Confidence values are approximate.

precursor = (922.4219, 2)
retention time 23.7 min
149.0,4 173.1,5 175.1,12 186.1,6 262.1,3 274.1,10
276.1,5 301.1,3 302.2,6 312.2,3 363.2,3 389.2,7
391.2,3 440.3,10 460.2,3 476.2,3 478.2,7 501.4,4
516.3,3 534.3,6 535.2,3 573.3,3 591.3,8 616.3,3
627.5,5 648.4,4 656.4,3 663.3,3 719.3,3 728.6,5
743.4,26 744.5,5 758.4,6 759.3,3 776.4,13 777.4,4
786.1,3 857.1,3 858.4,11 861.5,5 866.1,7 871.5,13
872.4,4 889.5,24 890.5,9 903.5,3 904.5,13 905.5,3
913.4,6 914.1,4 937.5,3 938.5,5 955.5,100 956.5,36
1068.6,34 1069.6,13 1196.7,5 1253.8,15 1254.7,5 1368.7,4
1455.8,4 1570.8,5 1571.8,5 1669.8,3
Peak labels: y1 175.1 | y2 312.2 | y4 440.3 | y6 656.4 | y7 743.4 | y8 858.4 | y9 955.5 | y9++ 478.2 | y10 1068.6 | y11 1196.7 | y12 1253.8 | y12++ 627.5 | y13 1368.7 | y14 1455.8 | y14++ 728.6 | y15 1570.8 | y15++ 786.1 | y16++ 866.1 | b2 274.1 | b3 389.2 | b4 476.2 | b5 591.3 | b6 648.4 | b7 776.4 | b8 889.5 | b16 1669.8 | y9-H2O 937.5 | y9-NH3 938.5 | b5-H2O 573.3 | b7-H2O 758.4 | b8-H2O 871.5 | a8 861.5 | y7 M+1 744.5 | b7 M+1 777.4 | b8 M+1 890.5 | y9 M+1 956.5 | y10 M+1 1069.6 | y12 M+1 1254.7 | y15 M+1 1571.8
Possible identities:
1. LC[+57.0215]DSDGKLPDSSEGAHR | 0.99
Modified residues: carbamidomethylation on C2 | Intensity explained: 81% | Organism: Trypanosoma brucei | Order not shown by the fragments: S12-E13, G14-A15

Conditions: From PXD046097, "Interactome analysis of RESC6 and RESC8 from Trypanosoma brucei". The biological source of the sample is Trypanosoma brucei. Sample details: strain: procyclic form 29-13; material: mitochondrial extract; extract: streptavidin pulldown of biotinylated proteins; genotype: RESC8-TurboID, RESC14 RNAi. Peptides were produced with trypsin as the protease. The mass spectrometer used was Orbitrap Fusion Lumos, with HCD as the fragmentation method. Fragment masses are of low resolution, good to about 0.5 m/z.